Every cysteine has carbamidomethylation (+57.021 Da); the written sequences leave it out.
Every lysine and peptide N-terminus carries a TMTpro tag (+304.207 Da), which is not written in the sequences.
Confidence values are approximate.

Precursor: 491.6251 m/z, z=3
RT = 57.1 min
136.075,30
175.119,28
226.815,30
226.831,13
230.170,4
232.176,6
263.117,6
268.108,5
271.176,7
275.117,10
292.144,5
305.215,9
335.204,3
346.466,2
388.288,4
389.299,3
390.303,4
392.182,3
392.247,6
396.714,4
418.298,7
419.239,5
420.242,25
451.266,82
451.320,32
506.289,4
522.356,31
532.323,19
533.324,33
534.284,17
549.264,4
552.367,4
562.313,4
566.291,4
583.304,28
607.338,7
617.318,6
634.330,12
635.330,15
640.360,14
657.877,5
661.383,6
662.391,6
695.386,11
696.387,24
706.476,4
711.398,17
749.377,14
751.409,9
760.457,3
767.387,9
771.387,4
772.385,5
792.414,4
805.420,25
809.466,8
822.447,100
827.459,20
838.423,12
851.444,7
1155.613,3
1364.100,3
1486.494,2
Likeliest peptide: DYPSALAK (high, 99%)
Modifications: only the fixed ones | Share of listed intensity explained: 24% | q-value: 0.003 | Observed mass: 1471.853 Da
Annotation: 451.320 = y1; 522.356 = y2; 706.476 = y4; 420.242 = b1; 583.304 = b2; 767.387 = b4; 838.423 = b5; 749.377 = b4-H2O; 392.247 = a1; 136.075 = Imm-Y; 305.215 = tag ion

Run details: Peptides were produced with trypsin as the protease. Mass spectrometer used: Orbitrap Fusion Lumos.